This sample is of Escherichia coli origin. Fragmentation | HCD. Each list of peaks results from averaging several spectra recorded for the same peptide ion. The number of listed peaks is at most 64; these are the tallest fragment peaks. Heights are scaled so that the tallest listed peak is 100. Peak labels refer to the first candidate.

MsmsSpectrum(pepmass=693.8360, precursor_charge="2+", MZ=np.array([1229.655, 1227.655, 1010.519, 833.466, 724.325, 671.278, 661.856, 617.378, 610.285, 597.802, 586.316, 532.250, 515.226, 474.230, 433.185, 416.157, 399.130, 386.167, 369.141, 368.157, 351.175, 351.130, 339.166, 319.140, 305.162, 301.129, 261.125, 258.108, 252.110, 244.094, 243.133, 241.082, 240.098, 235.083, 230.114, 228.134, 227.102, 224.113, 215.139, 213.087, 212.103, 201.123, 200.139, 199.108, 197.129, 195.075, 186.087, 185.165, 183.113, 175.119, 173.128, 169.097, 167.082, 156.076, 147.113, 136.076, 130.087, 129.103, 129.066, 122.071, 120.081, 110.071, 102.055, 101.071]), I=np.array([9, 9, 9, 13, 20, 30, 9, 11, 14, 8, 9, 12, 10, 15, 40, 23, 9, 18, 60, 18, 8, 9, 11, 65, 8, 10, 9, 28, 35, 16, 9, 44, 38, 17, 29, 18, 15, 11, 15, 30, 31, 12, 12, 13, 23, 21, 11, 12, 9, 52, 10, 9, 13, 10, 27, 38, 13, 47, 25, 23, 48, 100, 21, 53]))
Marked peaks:
319.140,y2 +HY
433.185,y3 +N
532.250,y4 +V
258.108,b2 +QE
386.167,b3 +Q
301.129,y2-18
416.157,y3-17
515.226,y4-17
240.098,b2-18
241.082,b2-17
368.157,b3-18
369.141,b3-17
610.285,b5-18
724.325,b6-18
101.071,a1
230.114,a2
200.139,int NL-28
215.139,int LE-28
224.113,int NH-28
228.134,int NL
243.133,int LE
244.094,int EN
252.110,int NH
351.175,int VNH
102.055,imm E
110.071,imm H
136.076,imm Y
Suggested sequence: QEQLENLVNHY [99%]
Mods: none; Share of listed intensity explained: 54%; Bonds covered: 5 of 10; Protein: Xylose isomerase (xylA, P00944); Protein positions: 426-436; Order not fixed by the main ion series: Q1-E2, L4-L7, H10-Y11